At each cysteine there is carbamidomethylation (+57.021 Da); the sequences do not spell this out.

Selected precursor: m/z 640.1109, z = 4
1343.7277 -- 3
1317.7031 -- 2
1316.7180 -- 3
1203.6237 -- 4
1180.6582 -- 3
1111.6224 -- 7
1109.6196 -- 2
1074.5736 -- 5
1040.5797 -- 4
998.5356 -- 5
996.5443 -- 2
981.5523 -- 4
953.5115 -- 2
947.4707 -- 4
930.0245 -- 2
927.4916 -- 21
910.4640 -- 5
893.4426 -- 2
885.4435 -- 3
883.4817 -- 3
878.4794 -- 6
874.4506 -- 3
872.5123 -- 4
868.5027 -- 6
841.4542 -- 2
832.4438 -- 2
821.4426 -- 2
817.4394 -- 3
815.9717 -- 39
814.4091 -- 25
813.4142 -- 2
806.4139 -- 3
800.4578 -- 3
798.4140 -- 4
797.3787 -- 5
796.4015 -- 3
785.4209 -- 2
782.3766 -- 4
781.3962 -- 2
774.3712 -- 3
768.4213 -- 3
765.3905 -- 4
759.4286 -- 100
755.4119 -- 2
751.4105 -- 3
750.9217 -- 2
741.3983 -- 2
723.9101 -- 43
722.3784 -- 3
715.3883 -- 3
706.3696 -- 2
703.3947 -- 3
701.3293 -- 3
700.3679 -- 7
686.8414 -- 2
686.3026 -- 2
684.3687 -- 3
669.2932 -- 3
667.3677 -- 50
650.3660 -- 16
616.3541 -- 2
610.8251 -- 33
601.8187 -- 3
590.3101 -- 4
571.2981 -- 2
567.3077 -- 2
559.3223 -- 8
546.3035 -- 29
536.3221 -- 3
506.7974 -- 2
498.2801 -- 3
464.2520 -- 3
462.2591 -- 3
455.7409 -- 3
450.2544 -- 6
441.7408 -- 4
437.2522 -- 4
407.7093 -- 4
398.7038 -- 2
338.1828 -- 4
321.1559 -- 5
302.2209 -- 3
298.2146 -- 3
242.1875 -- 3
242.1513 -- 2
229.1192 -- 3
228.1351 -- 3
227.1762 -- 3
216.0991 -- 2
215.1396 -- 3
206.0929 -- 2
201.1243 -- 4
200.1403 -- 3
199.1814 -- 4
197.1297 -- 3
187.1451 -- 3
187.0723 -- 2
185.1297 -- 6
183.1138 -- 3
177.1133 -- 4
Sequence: LKGNTGENLLALLEGRLDNVVYR, probability 0.99
Mods: none
Precursor error: +4.7 ppm
Share of listed intensity explained: 73%
Bonds covered: 15 of 22
Observed mass: 2556.414 Da
Residues whose order the peaks leave open: L1-K2, G3-E7, G15-R16, Y22-R23
Fragment ions: 338.1828 = y(2) | 437.2522 = y(3) | 536.3221 = y(4) | 650.3660 = y(5) | 765.3905 = y(6) | 878.4794 = y(7) | 546.3035 = y(9)++ | 610.8251 = y(10)++ | 667.3677 = y(11)++ | 723.9101 = y(12)++ | 759.4286 = y(13)++ | 815.9717 = y(14)++ | 872.5123 = y(15)++ | 242.1875 = b(2) | 700.3679 = b(7) | 814.4091 = b(8) | 407.7093 = b(8)++ | 927.4916 = b(9) | 464.2520 = b(9)++ | 1040.5797 = b(10) | 1111.6224 = b(11) | 321.1559 = y(2)-NH3 | 1074.5736 = y(9)-NH3 | 1203.6237 = y(10)-NH3 | 601.8187 = y(10)-H2O++ | 750.9217 = y(13)-NH3++ | 796.4015 = b(8)-H2O | 797.3787 = b(8)-NH3 | 398.7038 = b(8)-H2O++ | 910.4640 = b(9)-NH3 | 455.7409 = b(9)-NH3++ | 185.1297 = int(LA) | 187.0723 = int(GE) | 199.1814 = int(LL-CO) | 200.1403 = int(NL-CO) | 201.1243 = int(LD-CO) | 216.0991 = int(NT) | 227.1762 = int(LL) | 228.1351 = int(NL) | 229.1192 = int(LD) | 298.2146 = int(LLA)

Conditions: The enzyme used for digestion was trypsin. Acquisition: HCD on Q Exactive HF.